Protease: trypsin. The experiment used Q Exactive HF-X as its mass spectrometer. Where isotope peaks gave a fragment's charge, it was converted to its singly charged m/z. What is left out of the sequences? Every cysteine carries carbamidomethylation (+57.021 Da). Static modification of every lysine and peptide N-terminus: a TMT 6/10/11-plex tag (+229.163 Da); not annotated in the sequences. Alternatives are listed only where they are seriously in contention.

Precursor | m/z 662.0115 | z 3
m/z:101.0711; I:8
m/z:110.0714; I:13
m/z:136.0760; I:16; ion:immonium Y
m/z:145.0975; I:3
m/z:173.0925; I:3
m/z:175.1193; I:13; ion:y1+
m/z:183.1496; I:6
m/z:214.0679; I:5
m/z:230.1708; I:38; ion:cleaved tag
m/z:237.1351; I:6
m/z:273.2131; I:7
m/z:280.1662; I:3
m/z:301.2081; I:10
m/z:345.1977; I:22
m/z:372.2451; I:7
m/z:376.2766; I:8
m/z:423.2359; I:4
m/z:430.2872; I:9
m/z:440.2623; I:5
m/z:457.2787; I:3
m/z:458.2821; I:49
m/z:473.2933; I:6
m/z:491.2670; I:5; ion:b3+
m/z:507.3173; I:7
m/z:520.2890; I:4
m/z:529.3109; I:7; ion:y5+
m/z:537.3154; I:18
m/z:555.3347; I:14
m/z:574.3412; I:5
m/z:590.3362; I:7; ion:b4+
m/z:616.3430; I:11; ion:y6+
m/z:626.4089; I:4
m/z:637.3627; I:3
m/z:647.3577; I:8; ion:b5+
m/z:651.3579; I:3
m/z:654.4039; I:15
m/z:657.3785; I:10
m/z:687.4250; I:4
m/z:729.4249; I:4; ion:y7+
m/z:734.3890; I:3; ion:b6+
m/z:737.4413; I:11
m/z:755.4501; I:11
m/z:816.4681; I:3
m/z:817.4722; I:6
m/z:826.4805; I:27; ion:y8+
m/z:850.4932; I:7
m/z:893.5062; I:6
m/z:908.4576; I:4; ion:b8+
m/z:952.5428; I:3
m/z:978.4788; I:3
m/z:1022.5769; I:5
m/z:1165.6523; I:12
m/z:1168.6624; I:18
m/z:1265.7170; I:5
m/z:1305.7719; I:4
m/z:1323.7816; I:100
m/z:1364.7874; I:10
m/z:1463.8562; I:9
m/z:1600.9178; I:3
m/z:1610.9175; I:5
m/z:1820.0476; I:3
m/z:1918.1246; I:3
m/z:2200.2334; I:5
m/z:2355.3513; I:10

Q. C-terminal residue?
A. Arginine (R).

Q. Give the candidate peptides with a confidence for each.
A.
#1 SSSVGSSSSYPISPAVSR, probability 95%

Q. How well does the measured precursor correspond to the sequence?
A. From the calculated m/z, 662.0110, an error of +0.7 ppm follows.

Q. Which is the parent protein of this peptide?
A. Plectin (PLEC, Q15149), residues 4384 to 4401.